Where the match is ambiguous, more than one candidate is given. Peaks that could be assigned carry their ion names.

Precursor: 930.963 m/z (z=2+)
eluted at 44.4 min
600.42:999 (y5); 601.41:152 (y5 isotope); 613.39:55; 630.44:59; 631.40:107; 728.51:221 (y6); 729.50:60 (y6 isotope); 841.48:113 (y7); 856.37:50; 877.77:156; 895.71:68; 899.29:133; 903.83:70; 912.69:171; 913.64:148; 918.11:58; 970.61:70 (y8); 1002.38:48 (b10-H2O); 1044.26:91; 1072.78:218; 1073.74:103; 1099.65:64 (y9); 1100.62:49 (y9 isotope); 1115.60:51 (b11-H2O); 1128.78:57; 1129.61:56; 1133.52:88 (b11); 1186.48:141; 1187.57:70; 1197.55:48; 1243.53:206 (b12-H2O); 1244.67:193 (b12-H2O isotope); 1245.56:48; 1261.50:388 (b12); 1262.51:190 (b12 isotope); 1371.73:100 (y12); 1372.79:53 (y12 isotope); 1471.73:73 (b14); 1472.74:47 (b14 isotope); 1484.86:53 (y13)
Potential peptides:
- TGAM(ox)LGQSEELQPLSQR (confident, 99%)
Modifications: oxidation on M4 | Calculated monoisotopic mass: 1859.9047 Da | Intensity explained: 63%

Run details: The sample was sourced from Mus musculus. Sample conditions: run type: fraction series; material: brain; extract: whole proteome, in-gel tryptic digest; fraction: 6. Digest: trypsin. Which instrument and fragmentation? LTQ Orbitrap and CID. Low-resolution MS/MS; allow 0.5 m/z on fragment masses.